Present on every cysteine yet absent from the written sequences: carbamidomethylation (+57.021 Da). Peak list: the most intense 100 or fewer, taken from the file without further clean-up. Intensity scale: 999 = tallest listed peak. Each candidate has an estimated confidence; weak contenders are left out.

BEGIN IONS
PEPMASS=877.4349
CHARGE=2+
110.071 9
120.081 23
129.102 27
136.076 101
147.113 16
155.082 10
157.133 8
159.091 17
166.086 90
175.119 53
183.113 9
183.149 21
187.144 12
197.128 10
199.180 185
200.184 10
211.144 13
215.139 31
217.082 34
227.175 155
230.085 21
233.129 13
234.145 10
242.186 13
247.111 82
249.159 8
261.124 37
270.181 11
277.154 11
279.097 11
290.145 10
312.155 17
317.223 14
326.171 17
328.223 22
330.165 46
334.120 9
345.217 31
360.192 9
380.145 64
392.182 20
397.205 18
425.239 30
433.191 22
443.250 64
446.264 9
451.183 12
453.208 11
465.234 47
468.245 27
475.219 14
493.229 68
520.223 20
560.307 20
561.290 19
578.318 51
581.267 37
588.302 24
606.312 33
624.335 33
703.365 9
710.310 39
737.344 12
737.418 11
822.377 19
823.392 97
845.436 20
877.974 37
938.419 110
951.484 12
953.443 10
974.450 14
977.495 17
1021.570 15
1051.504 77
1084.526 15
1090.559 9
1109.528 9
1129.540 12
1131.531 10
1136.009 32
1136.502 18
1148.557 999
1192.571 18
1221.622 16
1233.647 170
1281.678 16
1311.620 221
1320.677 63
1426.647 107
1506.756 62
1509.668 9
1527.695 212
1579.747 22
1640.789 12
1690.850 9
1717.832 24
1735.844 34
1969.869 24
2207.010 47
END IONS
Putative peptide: ILTDYPIDLEQYDR 99%
PTMs: none | Formula: C79H120N18O27 | Bonds covered: 13 of 13
Peaks accounted for:
ion	m/z
imm. Y	136.08
y1	175.12
PI-28 internal	183.15
LT-28 internal	187.14
LT-18 internal	197.13
a2	199.18
a2 M+1	200.18
PI internal	211.14
LT internal	215.14
TD internal	217.08
b2	227.18
YP-28 internal	233.13
YP internal	261.12
DY internal	279.10
y2	290.15
LTD-18 internal	312.16
PID internal	326.17
b3	328.22
LTD internal	330.17
TDY internal	380.15
b4-18	425.24
b4	443.25
y3	453.21
LTDY internal	493.23
a5	578.32
y4	581.27
b5-18	588.30
b5	606.31
b6	703.37
y5	710.31
y6	823.39
y7	938.42
y8	1051.50
y9-17	1131.53
y9	1148.56
y10	1311.62
y11	1426.65
y12	1527.70
b13	1579.75
y13	1640.79

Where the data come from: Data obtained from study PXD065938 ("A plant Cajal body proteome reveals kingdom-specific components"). Derived from Nicotiana benthamiana. Conditions of this sample: material: leaf nuclear fractions and isolated Cajal bodies; extract: fluorescence-activated sorted nuclei and particles, crosslink reversed; method: label-free, Orbitrap Exploris 480, top20 HCD; pooled peak list. Digestion protease: trypsin. Where isotope peaks gave a fragment's charge, it was converted to its singly charged m/z.